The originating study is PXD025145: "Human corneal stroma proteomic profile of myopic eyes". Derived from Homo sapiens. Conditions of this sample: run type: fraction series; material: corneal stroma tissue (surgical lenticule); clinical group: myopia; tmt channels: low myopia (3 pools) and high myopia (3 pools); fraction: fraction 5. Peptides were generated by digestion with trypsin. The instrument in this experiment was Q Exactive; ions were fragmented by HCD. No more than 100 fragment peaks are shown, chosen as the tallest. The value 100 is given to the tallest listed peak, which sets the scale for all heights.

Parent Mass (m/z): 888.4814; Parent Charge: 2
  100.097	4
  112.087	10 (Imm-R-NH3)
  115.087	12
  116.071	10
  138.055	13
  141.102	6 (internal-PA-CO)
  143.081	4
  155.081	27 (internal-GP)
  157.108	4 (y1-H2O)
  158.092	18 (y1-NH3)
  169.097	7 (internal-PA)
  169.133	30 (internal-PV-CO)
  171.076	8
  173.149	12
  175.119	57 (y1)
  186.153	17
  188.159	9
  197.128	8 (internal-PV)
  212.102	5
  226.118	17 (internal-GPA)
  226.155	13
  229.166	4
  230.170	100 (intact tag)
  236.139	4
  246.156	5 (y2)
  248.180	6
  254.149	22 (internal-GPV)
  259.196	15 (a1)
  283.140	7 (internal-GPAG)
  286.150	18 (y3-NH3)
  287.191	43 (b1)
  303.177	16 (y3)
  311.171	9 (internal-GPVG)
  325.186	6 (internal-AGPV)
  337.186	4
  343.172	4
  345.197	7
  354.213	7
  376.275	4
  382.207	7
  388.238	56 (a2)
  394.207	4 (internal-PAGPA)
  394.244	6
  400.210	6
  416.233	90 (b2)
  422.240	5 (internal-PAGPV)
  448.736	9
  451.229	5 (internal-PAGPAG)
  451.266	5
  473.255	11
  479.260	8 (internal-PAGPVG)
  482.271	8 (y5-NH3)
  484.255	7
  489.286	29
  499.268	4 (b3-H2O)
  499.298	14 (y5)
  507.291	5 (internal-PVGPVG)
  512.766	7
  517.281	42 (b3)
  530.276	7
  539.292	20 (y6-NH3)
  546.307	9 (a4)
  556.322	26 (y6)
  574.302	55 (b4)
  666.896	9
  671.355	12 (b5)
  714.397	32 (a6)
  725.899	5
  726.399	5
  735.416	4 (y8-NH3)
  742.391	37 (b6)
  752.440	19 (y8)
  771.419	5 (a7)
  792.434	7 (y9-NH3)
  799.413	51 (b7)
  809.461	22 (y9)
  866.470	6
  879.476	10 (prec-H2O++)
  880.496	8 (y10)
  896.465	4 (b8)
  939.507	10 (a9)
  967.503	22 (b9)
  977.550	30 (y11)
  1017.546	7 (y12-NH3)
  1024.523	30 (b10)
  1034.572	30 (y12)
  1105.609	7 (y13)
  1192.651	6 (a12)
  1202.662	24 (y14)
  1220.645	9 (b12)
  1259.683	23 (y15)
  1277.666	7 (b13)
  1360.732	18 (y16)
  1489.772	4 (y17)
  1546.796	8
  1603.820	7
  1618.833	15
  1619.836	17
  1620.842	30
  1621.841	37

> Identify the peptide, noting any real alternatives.
[TMT6plex]-GETGPAGPAGPVGPVGAR (confident)